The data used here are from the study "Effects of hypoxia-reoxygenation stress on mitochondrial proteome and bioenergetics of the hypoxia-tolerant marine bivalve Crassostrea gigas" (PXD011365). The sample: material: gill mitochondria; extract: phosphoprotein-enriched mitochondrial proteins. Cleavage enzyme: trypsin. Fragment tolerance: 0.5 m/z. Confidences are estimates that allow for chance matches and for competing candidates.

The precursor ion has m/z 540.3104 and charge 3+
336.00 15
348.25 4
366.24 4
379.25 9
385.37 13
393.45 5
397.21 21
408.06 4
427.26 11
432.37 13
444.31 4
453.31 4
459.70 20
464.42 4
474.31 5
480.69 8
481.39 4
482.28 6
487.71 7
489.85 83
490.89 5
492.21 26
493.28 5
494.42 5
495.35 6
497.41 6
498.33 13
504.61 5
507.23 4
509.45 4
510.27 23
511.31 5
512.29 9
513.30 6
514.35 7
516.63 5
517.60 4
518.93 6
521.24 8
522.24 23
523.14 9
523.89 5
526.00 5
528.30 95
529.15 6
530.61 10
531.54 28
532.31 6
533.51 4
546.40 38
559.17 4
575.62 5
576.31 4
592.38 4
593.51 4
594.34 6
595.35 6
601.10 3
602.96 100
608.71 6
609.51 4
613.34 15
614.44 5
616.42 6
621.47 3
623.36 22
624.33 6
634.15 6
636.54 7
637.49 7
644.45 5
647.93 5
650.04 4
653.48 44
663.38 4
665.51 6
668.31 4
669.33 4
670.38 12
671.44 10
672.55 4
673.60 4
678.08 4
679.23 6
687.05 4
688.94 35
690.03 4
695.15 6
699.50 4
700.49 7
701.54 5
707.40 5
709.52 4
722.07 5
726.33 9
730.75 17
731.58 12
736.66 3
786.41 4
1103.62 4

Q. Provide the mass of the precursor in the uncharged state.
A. 1617.909 Da, i.e. (m/z − 1.00728) × 3.

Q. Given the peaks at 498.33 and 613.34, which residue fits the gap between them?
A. gap=115.01; residue=aspartate (D); residue mass=115.03

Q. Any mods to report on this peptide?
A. No, none to report.

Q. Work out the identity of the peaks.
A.
385.37 → y3
397.21 → b4-H2O
432.37 → y7 2+
459.70 → y12 3+
489.85 → y8 2+
498.33 → y4
510.27 → b5-H2O
511.31 → b5-H2O 13C
528.30 → b5
529.15 → b5 13C
546.40 → y9 2+
595.35 → y5-H2O
602.96 → y10 2+
613.34 → y5
614.44 → y5 13C
623.36 → b6-H2O
624.33 → b6-H2O 13C
653.48 → y11 2+
688.94 → y12 2+
726.33 → y6

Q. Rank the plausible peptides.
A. ELATLIDHIDLPLR - almost certain

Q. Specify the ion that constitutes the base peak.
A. m/z 602.96 represents y10 2+, namely the last 10 residues (LIDHIDLPLR), charge 2+.

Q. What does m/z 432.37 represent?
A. The ion at m/z 432.37 is y7 2+, corresponding to the last 7 residues (HIDLPLR), charge 2+.